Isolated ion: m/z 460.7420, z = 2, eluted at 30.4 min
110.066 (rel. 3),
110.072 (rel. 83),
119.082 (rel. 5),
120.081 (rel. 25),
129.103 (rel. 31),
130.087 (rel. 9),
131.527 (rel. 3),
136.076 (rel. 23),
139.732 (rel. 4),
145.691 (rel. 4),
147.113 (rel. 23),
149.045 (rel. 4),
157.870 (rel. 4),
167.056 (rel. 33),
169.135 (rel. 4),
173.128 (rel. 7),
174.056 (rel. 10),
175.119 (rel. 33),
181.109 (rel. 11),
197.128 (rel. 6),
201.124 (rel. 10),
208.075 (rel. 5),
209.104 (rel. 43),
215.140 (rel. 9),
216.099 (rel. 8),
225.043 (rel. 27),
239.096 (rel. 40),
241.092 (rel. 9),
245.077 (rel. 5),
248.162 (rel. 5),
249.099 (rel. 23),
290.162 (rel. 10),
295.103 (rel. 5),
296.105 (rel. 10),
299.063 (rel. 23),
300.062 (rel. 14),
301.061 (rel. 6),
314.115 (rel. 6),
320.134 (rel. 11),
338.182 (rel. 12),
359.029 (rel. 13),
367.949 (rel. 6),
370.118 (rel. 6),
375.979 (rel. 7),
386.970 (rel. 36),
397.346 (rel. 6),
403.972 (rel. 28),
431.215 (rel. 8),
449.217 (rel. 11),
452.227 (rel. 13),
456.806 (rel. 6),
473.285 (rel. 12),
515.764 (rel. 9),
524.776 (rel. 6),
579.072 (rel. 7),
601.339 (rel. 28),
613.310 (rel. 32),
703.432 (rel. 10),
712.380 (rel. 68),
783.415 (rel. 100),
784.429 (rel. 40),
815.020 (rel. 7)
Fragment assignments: 175.119 -> y1 +R, 338.182 -> y2 +Y, 613.310 -> y4 +FQ, 712.380 -> y5 +V, 783.415 -> y6 +A, 209.104 -> b2 +HA, 449.217 -> y3-NH3, 290.162 -> b3-H2O, 181.109 -> a2, 452.227 -> prec-NH3++, 110.072 -> Imm-H, 120.081 -> Imm-F, 136.076 -> Imm-Y
Likeliest peptide: HAVFQYR
Confidence in the match: confident
Modified residues: none | Chemical formula: C43H61N13O10 | Error: +3.3 ppm | Share of listed intensity explained: 44% | Bond coverage: 5 of 6 | From protein: Smad nuclear-interacting protein 1 (SNIP1, Q8TAD8) | Location: 303-309 | Organism: Homo sapiens | Measured neutral mass: 919.469 Da

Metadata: Sample: Homo sapiens. Precursors were fragmented using HCD.